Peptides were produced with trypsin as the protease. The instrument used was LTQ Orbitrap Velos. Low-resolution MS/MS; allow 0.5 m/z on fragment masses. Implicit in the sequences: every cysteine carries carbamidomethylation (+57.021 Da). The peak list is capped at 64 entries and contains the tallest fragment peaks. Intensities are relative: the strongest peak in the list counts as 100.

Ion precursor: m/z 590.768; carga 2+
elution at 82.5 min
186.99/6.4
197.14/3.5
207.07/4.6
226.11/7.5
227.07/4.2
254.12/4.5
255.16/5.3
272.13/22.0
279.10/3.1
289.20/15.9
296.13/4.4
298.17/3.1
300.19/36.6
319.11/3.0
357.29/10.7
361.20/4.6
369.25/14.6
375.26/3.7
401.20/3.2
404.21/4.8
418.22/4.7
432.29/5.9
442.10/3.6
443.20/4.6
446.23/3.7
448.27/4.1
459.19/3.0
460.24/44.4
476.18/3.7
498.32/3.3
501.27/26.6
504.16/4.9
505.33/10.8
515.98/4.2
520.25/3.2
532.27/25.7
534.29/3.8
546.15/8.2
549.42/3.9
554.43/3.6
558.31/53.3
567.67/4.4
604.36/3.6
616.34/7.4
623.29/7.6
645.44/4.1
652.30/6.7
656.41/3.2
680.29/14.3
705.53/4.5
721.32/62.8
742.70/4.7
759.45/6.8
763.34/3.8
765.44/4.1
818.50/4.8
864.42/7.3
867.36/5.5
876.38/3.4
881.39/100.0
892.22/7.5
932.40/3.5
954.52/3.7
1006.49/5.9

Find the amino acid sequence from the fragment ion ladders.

For precursor m/z 590.768 and charge 2+: neutral mass 1179.521 Da.

Start at 19.018 (water plus a proton) and follow the y series from the C-terminus:
y2 289.20: +270.18 = a mass that would fit N + R
y3 404.21: +115.01 = D
y4 501.27: +97.06 = P
y5 558.31: +57.04 = G
y6 721.32: +163.01 = Y
y7 881.39: +160.07 = C(+57.02)
Step from the final y ion to the whole peptide (MH+): 299.14 = a mass that would fit L/I + W

The b ions, taken from the N-terminus, build up from a proton (1.007):
b2 300.19: +299.18 = a mass that would fit L/I + W
b3 460.24: +160.05 = C(+57.02)
b4 623.29: +163.05 = Y
b5 680.29: +57.00 = G
b ion 1006.49: +326.20 = maybe Y + Y
The gap from the last b ion to the whole peptide (MH+, less water) is 156.03, which corresponds to R

b 1006.49 plus y 289.20 differs from the neutral mass plus two protons by 114.15 = N

The steps fix (299.18 Da)CYGPDNR, where a mass stands for residues that they leave open.

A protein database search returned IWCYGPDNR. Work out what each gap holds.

IW accounts for the 299.18 gap (calc. 299.163).
Whole peptide: calculated 1179.513 Da, measured 1179.521.

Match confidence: 0.99
Fragment matches: 272.13 -> a2+ or y2-NH3+; 289.20 -> y2+; 300.19 -> b2+; 361.20 -> y6++; 404.21 -> y3+; 460.24 -> b3+; 501.27 -> y4+; 534.29 -> y8++; 558.31 -> y5+; 623.29 -> b4+; 652.30 -> a5+; 680.29 -> b5+; 721.32 -> y6+; 759.45 -> b6-H2O+; 881.39 -> y7+; 1006.49 -> b8+